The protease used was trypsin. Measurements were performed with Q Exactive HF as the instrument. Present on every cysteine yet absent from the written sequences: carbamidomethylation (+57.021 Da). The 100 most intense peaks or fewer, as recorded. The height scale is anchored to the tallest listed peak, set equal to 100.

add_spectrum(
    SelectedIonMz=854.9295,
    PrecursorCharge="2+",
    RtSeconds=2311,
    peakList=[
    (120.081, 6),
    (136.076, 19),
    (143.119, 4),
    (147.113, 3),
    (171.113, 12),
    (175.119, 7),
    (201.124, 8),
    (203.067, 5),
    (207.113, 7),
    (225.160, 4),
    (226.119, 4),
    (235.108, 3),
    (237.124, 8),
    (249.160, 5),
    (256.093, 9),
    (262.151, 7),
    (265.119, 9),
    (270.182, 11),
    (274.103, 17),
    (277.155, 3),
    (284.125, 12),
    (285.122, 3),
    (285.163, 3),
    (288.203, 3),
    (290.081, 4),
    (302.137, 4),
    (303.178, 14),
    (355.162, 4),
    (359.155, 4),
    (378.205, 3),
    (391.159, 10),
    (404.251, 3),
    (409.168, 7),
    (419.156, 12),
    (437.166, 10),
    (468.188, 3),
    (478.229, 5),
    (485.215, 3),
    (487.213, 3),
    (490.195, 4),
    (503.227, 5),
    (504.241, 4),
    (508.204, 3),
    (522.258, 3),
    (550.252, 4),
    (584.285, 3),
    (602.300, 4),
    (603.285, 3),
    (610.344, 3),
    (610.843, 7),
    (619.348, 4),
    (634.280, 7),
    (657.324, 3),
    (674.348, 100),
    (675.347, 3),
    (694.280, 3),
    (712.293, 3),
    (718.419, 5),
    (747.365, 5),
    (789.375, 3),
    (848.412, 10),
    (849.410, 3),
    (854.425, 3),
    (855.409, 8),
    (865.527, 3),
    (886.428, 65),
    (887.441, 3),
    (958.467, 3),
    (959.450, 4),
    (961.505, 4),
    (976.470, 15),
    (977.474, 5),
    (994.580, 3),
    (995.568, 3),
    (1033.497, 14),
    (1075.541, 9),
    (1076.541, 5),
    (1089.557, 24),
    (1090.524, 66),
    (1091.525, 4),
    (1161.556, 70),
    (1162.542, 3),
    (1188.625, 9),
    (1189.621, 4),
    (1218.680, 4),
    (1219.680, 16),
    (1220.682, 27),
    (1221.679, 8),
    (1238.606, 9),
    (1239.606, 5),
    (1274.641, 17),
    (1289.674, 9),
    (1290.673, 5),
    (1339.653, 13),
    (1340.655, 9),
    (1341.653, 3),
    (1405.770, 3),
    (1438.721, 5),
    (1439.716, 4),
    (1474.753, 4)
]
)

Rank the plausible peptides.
{"SFGGATVIQTLSEDQR": "firm, 99%"}

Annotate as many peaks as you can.
120.08: immonium F | 175.12: y1 | 207.11: a2 | 235.11: b2 | 303.18: y2 | 503.23: b6-H2O | 602.30: b7-H2O | 634.28: y5 | 747.37: y6 | 848.41: y7 | 849.41: y7 isotope | 958.47: y8-H2O | 959.45: y8-NH3 | 976.47: y8 | 977.47: y8 isotope | 1089.56: y9 | 1188.63: y10 | 1189.62: y10 isotope | 1289.67: y11 | 1290.67: y11 isotope | 1474.75: y14

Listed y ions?
y1, y2, y5, y6, y7, y8, y9, y10, y11 and y14.